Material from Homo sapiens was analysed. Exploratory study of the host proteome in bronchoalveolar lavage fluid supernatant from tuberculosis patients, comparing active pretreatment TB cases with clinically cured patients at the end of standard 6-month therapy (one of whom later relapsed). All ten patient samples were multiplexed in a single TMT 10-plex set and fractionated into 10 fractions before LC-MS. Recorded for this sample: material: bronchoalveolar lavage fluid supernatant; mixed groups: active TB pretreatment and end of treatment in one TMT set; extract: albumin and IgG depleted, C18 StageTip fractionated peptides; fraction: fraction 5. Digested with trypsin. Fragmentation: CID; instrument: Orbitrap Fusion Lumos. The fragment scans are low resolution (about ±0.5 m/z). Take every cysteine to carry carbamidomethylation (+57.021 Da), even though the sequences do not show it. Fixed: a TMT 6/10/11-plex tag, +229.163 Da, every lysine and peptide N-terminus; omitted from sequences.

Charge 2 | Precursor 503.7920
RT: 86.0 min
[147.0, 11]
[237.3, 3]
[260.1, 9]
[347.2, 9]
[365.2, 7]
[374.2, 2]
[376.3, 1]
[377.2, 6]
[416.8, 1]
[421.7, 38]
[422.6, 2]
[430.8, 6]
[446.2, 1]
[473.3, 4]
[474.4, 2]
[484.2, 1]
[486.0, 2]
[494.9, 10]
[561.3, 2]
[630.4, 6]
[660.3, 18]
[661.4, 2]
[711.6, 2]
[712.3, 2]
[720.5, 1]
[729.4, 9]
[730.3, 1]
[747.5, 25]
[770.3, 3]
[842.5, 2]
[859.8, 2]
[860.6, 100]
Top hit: FPSVSLQ (0.99)
Modified residues: only the fixed ones; Molecular formula: C44[13C]4H76N9[15N]O13; Precursor mass error: -0.3 ppm; Share of listed intensity explained: 72%; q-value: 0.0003; Protein: Proline-rich protein 4 (PRR4, Q16378); Taxon: Homo sapiens; Measured neutral mass: 1005.569 Da; Peptide ends: one end was not made by the enzyme
Fragment assignments:
mz,ion
147.0,y1
260.1,y2
347.2,y3
630.4,y6
377.2,b1
561.3,b3
660.3,b4
747.5,b5
860.6,b6
729.4,b5-H2O
842.5,b6-H2O
494.9,precursor-H2O^2
661.4,b4 iso1